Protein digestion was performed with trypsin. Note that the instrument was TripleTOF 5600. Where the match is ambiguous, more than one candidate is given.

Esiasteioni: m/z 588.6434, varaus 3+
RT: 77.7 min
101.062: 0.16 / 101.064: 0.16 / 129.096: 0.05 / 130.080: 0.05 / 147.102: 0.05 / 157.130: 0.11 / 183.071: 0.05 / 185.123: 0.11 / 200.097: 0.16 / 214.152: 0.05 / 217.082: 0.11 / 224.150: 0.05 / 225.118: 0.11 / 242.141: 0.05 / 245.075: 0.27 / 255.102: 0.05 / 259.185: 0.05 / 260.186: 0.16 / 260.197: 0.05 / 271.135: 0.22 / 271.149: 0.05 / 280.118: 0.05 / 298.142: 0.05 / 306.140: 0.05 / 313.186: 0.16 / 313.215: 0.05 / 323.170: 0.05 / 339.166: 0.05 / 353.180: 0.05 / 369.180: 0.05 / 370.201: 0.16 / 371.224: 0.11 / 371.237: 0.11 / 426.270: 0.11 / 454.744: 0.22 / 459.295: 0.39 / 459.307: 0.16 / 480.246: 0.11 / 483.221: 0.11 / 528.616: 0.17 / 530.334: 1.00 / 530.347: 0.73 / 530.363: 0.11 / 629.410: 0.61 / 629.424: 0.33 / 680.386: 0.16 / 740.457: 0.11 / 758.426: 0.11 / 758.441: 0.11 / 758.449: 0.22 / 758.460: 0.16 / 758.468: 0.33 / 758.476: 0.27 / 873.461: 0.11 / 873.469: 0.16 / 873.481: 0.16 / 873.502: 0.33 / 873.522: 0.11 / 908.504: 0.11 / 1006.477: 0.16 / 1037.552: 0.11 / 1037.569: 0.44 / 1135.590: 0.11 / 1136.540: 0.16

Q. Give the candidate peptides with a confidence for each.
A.
* IAQLNAS[+79.9663]IDEVAAQLK - 99%

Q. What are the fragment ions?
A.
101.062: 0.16 none / 101.064: 0.16 none / 129.096: 0.05 none / 130.080: 0.05 none / 147.102: 0.05 none / 157.130: 0.11 none / 183.071: 0.05 none / 185.123: 0.11 none / 200.097: 0.16 none / 214.152: 0.05 none / 217.082: 0.11 none / 224.150: 0.05 none / 225.118: 0.11 none / 242.141: 0.05 none / 245.075: 0.27 none / 255.102: 0.05 none / 259.185: 0.05 none / 260.186: 0.16 none / 260.197: 0.05 y2 / 271.135: 0.22 none / 271.149: 0.05 none / 280.118: 0.05 none / 298.142: 0.05 none / 306.140: 0.05 none / 313.186: 0.16 b3 / 313.215: 0.05 none / 323.170: 0.05 none / 339.166: 0.05 none / 353.180: 0.05 none / 369.180: 0.05 none / 370.201: 0.16 none / 371.224: 0.11 y3-NH3 / 371.237: 0.11 none / 426.270: 0.11 b4 / 454.744: 0.22 none / 459.295: 0.39 y4 / 459.307: 0.16 none / 480.246: 0.11 none / 483.221: 0.11 none / 528.616: 0.17 none / 530.334: 1.00 y5 / 530.347: 0.73 none / 530.363: 0.11 none / 629.410: 0.61 y6 / 629.424: 0.33 none / 680.386: 0.16 b7-H3PO4 / 740.457: 0.11 none / 758.426: 0.11 none / 758.441: 0.11 y7 / 758.449: 0.22 none / 758.460: 0.16 none / 758.468: 0.33 none / 758.476: 0.27 none / 873.461: 0.11 none / 873.469: 0.16 y8 / 873.481: 0.16 none / 873.502: 0.33 none / 873.522: 0.11 none / 908.504: 0.11 none / 1006.477: 0.16 b9 / 1037.552: 0.11 none / 1037.569: 0.44 none / 1135.590: 0.11 none / 1136.540: 0.16 y10-NH3